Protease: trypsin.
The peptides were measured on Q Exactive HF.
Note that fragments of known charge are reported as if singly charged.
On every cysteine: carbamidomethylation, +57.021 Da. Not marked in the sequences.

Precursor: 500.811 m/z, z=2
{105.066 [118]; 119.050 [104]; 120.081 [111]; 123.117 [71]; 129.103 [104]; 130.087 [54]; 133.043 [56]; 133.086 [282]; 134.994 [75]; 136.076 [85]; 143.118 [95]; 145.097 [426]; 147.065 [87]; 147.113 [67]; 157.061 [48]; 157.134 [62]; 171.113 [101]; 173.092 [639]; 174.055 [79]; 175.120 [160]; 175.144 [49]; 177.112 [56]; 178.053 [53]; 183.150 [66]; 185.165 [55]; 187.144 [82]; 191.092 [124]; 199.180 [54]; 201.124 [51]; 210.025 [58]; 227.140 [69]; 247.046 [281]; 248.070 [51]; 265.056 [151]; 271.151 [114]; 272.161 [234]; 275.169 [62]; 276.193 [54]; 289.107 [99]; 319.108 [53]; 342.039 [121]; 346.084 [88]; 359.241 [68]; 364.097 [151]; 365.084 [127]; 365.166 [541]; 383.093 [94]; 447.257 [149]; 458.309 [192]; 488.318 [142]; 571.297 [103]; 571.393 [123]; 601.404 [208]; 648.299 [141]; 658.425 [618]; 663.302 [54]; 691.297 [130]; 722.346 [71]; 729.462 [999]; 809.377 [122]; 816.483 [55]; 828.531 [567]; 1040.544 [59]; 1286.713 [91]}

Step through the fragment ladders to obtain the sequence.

The precursor has m/z 500.811 and charge 2+, which gives a neutral mass of 999.607 Da.

Starting from water plus a proton (19.018), the y series reads from the C-terminus:
y1 175.120: +156.102 = R
y3 359.241: +184.121 = maybe A + L/I; order not shown
y4 458.309: +99.068 = V
y5 571.393: +113.084 = L/I
y6 658.425: +87.032 = S
y7 729.462: +71.037 = A
y8 828.531: +99.069 = V
Step from the final y ion to the whole peptide (MH+): 172.08 = maybe A + T; order not shown

With a proton (1.007) as the starting point, the b ladder from the N-terminus reads:
b2 173.092: +172.085 = maybe A + T; order not shown
b3 272.161: +99.069 = V

These steps get as far as {172.085}VASLV{184.121}R, leaving the gaps open. Mass does not tell L from I, so L stands for either.

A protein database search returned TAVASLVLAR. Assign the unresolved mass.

- TA: calculated 172.085, observed 172.085
- LA: calculated 184.121, observed 184.121
Calculated mass 999.608 Da; observed 999.607 Da.

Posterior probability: 99%
What each peak is:
| m/z | ion |
|---|---|
| 143.118 | int(AV-CO) |
| 145.097 | a2 |
| 171.113 | int(AV) |
| 173.092 | b2 |
| 175.120 | y1 |
| 201.124 | int(SL) |
| 272.161 | b3 |
| 359.241 | y3 |
| 458.309 | y4 |
| 571.393 | y5 |
| 658.425 | y6 |
| 729.462 | y7 |
| 828.531 | y8 |